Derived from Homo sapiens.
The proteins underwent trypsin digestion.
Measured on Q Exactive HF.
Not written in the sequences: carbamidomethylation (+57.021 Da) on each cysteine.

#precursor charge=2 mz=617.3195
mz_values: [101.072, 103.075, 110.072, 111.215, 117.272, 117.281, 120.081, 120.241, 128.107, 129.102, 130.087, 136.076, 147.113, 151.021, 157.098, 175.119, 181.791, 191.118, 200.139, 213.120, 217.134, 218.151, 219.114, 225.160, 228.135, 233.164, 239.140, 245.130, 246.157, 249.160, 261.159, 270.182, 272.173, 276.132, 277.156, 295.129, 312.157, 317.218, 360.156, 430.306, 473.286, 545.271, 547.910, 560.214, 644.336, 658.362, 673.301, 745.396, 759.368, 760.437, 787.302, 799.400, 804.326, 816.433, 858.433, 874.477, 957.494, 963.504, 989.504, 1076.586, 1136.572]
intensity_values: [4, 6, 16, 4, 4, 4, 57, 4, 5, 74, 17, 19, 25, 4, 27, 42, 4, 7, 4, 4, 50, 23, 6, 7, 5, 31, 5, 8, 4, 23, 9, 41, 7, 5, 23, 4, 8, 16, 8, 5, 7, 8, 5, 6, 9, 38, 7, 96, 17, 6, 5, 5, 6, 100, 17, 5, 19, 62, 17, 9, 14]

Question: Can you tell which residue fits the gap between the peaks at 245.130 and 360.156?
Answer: Spacing 115.026 -> aspartate (D), residue mass 115.027.

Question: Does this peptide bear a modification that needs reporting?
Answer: No, nothing to report.

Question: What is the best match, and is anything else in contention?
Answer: PFDNCGLIVAK, probability 0.99

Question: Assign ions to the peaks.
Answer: imm. F (120.08), y_1-H2O (129.10), y_1-NH3 (130.09), y_1 (147.11), y_2-H2O (200.14), a_2 (217.13), y_2 (218.15), b_2 (245.13), y_3 (317.22), b_3 (360.16), y_4 (430.31), y_7 (760.44), b_7-NH3 (787.30), b_7 (804.33), y_8 (874.48), y_9 (989.50), y_10 (1136.57)